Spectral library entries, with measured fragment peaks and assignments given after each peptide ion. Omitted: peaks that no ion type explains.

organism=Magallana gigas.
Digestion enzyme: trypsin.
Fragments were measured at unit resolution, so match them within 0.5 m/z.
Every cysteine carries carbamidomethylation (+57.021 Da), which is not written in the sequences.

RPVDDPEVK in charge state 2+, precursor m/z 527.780
583.28	1000 (b5)
472.31	872 (y4)
518.46	586 (prec-H2O 2+)
809.40	237 (b7)
584.24	204 (b5 isotope)
473.36	171 (y4 isotope)
246.22	143 (y2)
468.31	109 (b4)
908.41	83 (b8)
810.37	74 (b7 isotope)
587.29	64 (y5)
909.46	33 (b8 isotope)
469.38	30 (b4 isotope)
Chance of being right: 0.95

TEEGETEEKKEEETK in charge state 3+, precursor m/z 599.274
783.48	1000 (y13 2+)
774.95	269 (b13 2+)
719.00	255 (y12 2+)
581.40	135 (b10 2+)
231.08	70 (b2)
847.96	55 (y14 2+)
625.96	42 (y10 2+)
203.10	34 (a2)
248.18	33 (y2)
446.38	22 (y7 2+)
Chance of being right: 0.99

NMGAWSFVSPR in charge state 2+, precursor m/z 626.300
878.49	1000 (y7)
617.66	974 (prec-H2O 2+)
1006.50	787 (y9)
359.32	753 (y3)
692.43	676 (y6)
893.43	381 (b8)
560.18	342 (b5)
605.38	273 (y5)
876.42	266 (b8-NH3)
879.45	262 (y7 isotope)
374.25	258 (b4)
246.15	208 (b2)
272.24	191 (y2)
1007.51	180 (y9 isotope)
303.21	177 (b3)
458.35	168 (y4)
980.43	157 (b9)
963.42	154 (b9-NH3)
543.23	151 (b5-NH3)
949.47	131 (y8)
877.43	127 (b8-NH3 isotope)
606.33	124 (y5 isotope)
561.25	119 (b5 isotope)
693.40	108 (y6 isotope)
894.41	106 (b8 isotope)
647.39	104 (b6)
569.47	100 (y10 2+)
794.41	91 (b7)
Chance of being right: 0.99

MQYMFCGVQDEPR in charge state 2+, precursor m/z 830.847
960.51	1000 (y8)
822.10	825 (prec-H2O 2+)
1107.45	733 (y9)
701.43	653 (y11 2+ or b5)
800.43	641 (y7)
644.31	588 (y5)
961.33	566 (y8 isotope)
1401.57	475 (y11)
1108.47	389 (y9 isotope)
1017.29	346 (b8)
423.23	295 (b3)
1238.50	285 (y10)
1402.54	279 (y11 isotope)
801.38	275 (y7 isotope)
645.37	242 (y5 isotope)
1239.50	233 (y10 isotope)
516.23	230 (y4)
272.20	207 (y2)
554.25	201 (b4)
1018.44	191 (b8 isotope)
1389.60	185 (b11)
401.26	173 (y3)
999.46	168 (b8-H2O)
743.39	152 (y6)
260.11	147 (b2)
1145.51	138 (b9)
1260.47	127 (b10)
861.38	125 (b6)
Chance of being right: 0.99

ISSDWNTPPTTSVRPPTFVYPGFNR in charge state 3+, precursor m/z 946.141
1017.27	1000 (y18 2+)
1067.77	186 (y19 2+)
726.13	118 (y12 2+)
1124.43	101 (b20 2+ or y20 2+)
819.17	90 (y14 2+)
1217.77	61 (y21 2+)
804.39	53 (b7)
1099.63	30 (b10)
1318.81	25 (y23 2+)
589.30	23 (b5)
Chance of being right: 0.99

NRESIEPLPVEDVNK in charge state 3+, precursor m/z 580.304
400.89	1000 (y7 2+)
470.41	615 (b8 2+)
800.46	588 (y7)
505.91	467 (y9 2+)
939.48	344 (b8)
729.40	242 (b6)
413.86	239 (b7 2+)
801.42	167 (y7 isotope)
568.32	153 (b10 2+)
570.58	152 (y10 2+)
940.50	119 (b8 isotope)
730.40	64 (b6 isotope)
600.29	55 (b5)
703.36	52 (y6)
1010.65	41 (y9)
604.35	32 (y5)
Chance of being right: 0.99